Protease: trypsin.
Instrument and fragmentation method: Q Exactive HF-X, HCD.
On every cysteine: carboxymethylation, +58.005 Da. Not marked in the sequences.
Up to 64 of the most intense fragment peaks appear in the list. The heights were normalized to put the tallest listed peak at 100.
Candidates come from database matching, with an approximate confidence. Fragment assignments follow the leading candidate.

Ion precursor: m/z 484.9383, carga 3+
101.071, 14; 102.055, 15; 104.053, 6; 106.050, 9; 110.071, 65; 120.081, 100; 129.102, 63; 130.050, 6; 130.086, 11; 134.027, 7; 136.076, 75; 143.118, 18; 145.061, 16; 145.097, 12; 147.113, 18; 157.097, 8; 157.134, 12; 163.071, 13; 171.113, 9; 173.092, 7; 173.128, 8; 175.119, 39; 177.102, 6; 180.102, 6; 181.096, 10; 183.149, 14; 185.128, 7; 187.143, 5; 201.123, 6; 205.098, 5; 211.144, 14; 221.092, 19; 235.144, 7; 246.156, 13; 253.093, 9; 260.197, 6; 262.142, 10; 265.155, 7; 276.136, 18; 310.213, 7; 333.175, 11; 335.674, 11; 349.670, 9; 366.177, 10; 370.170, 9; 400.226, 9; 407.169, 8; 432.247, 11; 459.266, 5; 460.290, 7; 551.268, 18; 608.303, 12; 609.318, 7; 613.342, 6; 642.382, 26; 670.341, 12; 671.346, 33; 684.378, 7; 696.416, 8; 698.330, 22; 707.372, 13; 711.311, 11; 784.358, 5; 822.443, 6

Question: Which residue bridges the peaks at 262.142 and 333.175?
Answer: Here the gap is 71.033, a match for alanine (A) with its residue mass of 71.037.

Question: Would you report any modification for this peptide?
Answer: No modification to report.

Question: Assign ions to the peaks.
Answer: 147.113 (y1); 262.142 (y2); 333.175 (y3); 432.247 (y4); 642.382 (y6); 551.268 (b4); 276.136 (b4²⁺); 698.330 (b5); 349.670 (b5²⁺); 129.102 (y1-H2O); 130.086 (y1-NH3); 670.341 (a5); 310.213 (internal-PIV); 101.071 (immonium Q); 102.055 (immonium E); 110.071 (immonium H); 120.081 (immonium F)

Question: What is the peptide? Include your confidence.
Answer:
  RHEQFIPIVADK	near certain

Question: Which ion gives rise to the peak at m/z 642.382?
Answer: m/z 642.382 is identified as y6, representing the last 6 residues (PIVADK), charge 1+.